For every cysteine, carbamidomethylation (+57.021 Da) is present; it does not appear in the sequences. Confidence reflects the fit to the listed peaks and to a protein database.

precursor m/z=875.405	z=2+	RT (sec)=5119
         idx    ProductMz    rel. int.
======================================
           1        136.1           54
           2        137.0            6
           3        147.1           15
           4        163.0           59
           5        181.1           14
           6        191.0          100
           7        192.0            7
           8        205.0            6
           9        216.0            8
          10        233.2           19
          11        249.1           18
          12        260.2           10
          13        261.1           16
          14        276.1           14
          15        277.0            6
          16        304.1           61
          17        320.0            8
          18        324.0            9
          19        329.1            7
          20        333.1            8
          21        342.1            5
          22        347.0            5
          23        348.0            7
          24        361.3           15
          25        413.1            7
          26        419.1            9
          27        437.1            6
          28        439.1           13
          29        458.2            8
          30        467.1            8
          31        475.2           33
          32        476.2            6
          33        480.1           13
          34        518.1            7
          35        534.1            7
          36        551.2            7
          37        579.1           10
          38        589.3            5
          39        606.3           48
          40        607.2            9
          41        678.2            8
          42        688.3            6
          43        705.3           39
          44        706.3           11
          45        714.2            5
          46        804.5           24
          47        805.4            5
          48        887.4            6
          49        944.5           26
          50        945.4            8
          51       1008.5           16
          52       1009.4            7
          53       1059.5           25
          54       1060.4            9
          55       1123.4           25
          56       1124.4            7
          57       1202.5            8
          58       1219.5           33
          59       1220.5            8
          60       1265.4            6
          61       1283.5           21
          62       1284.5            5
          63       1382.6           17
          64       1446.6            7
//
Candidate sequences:
1. [Carbamyl]-FLYCDGM[Oxidation]VVMNTLK	90%
Mods: carbamylation on the N-terminus and oxidation on M7 | Chemical formula: C76H120N18O23S3 | Bonds covered: 12 of 13 | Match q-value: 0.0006
Ions assigned: 136.1: immonium Y | 147.1: y1 | 163.0: a1 | 191.0: b1 | 260.2: y2 | 276.1: a2 | 304.1: b2 | 361.3: y3 | 439.1: a3 | 458.2: y4-NH3 | 467.1: b3 | 475.2: y4 | 476.2: y4 isotope | 589.3: y5-NH3 | 606.3: y5 | 607.2: y5 isotope | 688.3: y6-NH3 | 705.3: y6 | 706.3: y6 isotope | 714.2: a5 | 804.5: y7 | 805.4: y7 isotope | 1008.5: y9 | 1009.4: y9 isotope | 1123.4: y10 | 1124.4: y10 isotope | 1265.4: y11-H2O | 1283.5: y11 | 1284.5: y11 isotope | 1446.6: y12

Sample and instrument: Cleaved with trypsin. Fragmentation mode: HCD. MS2 resolution: low (0.5 m/z tolerance).